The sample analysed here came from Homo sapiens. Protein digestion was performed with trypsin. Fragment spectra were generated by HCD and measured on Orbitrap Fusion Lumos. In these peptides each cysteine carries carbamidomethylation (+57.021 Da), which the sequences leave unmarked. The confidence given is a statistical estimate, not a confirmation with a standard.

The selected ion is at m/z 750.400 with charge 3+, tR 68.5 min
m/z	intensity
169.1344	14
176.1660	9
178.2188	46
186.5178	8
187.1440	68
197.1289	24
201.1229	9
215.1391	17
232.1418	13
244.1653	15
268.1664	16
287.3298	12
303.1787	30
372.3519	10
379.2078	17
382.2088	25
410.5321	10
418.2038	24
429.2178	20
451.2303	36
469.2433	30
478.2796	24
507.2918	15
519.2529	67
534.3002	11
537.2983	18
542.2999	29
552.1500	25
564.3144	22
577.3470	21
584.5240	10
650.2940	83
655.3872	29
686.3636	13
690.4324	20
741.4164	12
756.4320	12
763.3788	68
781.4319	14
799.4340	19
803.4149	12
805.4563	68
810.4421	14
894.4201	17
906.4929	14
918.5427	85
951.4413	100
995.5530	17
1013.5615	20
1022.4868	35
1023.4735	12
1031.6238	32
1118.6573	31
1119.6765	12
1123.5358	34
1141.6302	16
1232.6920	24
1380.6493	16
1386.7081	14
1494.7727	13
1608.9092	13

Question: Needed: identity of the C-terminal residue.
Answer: Arginine, written R.

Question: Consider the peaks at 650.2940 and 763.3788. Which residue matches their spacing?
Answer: gap=113.0848; residue=leucine or isoleucine (L/I); residue mass=113.0841

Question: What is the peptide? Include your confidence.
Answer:
1. TLPSMLILSGLTAGMLMTDAGR: 90%

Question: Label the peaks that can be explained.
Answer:
mz,ion
187.14,a2
197.13,b2-H2O
201.12,int. LS
215.14,b2
232.14,y2
303.18,y3
418.20,y4
429.22,int. LPSM
519.25,y5
542.30,int. PSMLI
650.29,y6
655.39,int. PSMLIL
756.43,b7
763.38,y7
894.42,y8
951.44,y9
995.55,b10-H2O
1013.56,b10
1022.49,y10
1123.54,y11
1380.65,y14

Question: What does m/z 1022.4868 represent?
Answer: m/z 1022.4868 is due to y10, that is, the last 10 residues (AGMLMTDAGR), charge 1+.

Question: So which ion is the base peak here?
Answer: The identity of the m/z 951.4413 peak is y9: the last 9 residues (GMLMTDAGR), charge 1+.

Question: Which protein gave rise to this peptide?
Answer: 1-acyl-sn-glycerol-3-phosphate acyltransferase epsilon (AGPAT5, Q9NUQ2), residues 321 to 342.

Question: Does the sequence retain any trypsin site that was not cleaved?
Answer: Missed sites: 0.